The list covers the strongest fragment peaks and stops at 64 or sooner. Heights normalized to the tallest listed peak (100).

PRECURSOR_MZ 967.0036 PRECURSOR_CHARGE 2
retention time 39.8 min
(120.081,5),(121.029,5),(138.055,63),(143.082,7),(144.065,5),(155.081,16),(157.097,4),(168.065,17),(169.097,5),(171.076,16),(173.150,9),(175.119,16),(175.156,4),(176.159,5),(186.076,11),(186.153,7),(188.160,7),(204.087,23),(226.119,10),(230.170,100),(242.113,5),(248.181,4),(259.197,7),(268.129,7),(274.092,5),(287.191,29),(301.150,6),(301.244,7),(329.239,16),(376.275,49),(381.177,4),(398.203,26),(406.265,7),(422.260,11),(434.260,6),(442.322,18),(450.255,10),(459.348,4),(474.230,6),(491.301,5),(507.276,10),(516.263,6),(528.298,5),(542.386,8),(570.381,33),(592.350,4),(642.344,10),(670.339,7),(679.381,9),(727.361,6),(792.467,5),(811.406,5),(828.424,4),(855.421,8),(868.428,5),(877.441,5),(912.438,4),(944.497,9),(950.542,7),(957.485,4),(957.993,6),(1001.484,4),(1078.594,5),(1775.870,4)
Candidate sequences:
* (tmt)-GYGYGQGAGTLSTDK(tmt) - 99%
Modified residues: a TMT 6/10/11-plex tag on the N-terminus and a TMT 6/10/11-plex tag on K15 | Formula: C79[13C]8H135N19[15N]2O28 | Intensity explained: 40% | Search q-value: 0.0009 | Protein: Cysteine and glycine-rich protein 1 (CSRP1, P21291) | Location: 70-84 | Protein's organism: Homo sapiens | Order not fixed by the main ion series: G9-T10
Peak assignments:
230.170  tag ion
259.197  a1
287.191  b1
376.275  y1
422.260  a2
450.255  b2
491.301  y2
507.276  b3
592.350  y3
642.344  a4
670.339  b4
679.381  y4
727.361  b5
792.467  y5
855.421  b6
912.438  b7
950.542  y7
957.993  precursor-H2O 2+
1078.594  y9

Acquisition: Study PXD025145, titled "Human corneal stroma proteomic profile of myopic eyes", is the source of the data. Taxon: Homo sapiens. The sample: run type: fraction series; material: corneal stroma tissue (surgical lenticule); clinical group: myopia; tmt channels: low myopia (3 pools) and high myopia (3 pools); fraction: fraction 5. The protein sample was treated with trypsin for digestion. The instrument was Q Exactive, and the fragmentation method was HCD.